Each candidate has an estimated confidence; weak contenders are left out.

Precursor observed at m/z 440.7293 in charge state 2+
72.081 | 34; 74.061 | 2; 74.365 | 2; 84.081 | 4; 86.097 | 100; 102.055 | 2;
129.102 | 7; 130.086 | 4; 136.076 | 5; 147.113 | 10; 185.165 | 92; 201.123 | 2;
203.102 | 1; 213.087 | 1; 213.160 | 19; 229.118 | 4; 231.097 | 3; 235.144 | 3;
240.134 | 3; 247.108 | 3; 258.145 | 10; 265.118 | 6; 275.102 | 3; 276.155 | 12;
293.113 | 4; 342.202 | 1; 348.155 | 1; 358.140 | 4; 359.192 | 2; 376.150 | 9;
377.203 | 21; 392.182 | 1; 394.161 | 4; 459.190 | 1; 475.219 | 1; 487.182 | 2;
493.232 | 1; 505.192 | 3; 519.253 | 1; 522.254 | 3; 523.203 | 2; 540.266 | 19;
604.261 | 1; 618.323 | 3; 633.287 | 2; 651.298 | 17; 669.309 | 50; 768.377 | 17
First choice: YVVSAEGR
Certainty: 90%
Modified residues: none; Molecular formula: C38H61N11O13; Monoisotopic mass: 879.4450 Da; Bond coverage: 3 of 7; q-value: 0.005; Organism: Segatella baroniae; Measured neutral mass: 879.444 Da; Residues the ladder does not order: S4-R8
Annotation: 72.081 = imm. V, 102.055 = imm. E, 136.076 = imm. Y, 235.144 = a2, 359.192 = y7^2+, 519.253 = y5, 618.323 = y6
Another precursor seems to contribute: LVEYTEK (2+, m/z 441.23): 147.113 = y1, 213.160 = b2, 276.155 = y2, 342.202 = b3, 377.203 = y3, 540.266 = y4, 669.309 = y5, 768.377 = y6

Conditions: This one is from Segatella baroniae B14. The sample: strain: B14; material: cells; medium: M2-B. Proteins were proteolysed with trypsin. Setup: Q Exactive HF, HCD.